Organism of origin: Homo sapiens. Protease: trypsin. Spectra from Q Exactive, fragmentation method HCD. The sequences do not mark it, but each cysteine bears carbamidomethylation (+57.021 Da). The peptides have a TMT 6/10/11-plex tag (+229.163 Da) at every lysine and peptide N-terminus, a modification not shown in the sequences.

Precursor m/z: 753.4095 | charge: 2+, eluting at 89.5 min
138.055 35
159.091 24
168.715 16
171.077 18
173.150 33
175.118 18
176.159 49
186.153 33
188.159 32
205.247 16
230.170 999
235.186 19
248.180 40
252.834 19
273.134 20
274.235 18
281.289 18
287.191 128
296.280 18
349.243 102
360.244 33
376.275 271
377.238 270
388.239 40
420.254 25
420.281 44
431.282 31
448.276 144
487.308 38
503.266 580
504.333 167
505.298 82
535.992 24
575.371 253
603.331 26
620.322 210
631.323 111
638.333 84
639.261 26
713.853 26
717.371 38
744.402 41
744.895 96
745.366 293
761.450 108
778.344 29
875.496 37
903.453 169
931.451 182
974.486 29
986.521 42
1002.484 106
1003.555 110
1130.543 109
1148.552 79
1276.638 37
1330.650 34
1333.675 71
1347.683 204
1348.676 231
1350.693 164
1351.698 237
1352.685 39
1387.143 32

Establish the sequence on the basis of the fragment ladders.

Neutral precursor mass: 1504.804 Da, from m/z 753.4095 at charge 2+.

The y ions, taken from the C-terminus, build up from water plus a proton (19.018):
y1 376.275: +357.257 = K(+229.16)
y2 504.333: +128.058 = Q
y3 575.371: +71.038 = A
y4 761.450: +186.079 = W
y5 875.496: +114.046 = N
y6 1003.555: +128.059 = Q
Remainder from the last y ion to MH+: 502.26 = perhaps S + W, after taking off the terminal +229.16 (order unknown)

b ions: N-terminus first, starting mass one proton (1.007):
b1 287.191: +286.184 = G with the terminal +229.16
b2 388.239: +101.048 = T
b3 503.266: +115.027 = D
b4 631.323: +128.057 = Q
b5 745.366: +114.043 = N
b6 931.451: +186.085 = W
b7 1002.484: +71.033 = A
b8 1130.543: +128.059 = Q
Difference between MH+ less water and the last b ion: 357.26 = K(+229.16)

The peptide comes out as GTDQNWAQK, calculated mass 1504.804 Da.

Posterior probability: 99%
Labelled peaks: 159.091 W immonium, 230.170 whole tag, 287.191 b1, 360.244 a2, 376.275 y1, 388.239 b2, 487.308 y2-NH3, 503.266 b3, 504.333 y2, 575.371 y3, 603.331 a4, 631.323 b4, 717.371 a5, 744.402 parent-H2O++, 744.895 parent-NH3++, 745.366 b5, 761.450 y4, 875.496 y5, 903.453 a6, 931.451 b6, 974.486 a7, 986.521 y6-NH3, 1002.484 b7, 1003.555 y6, 1130.543 b8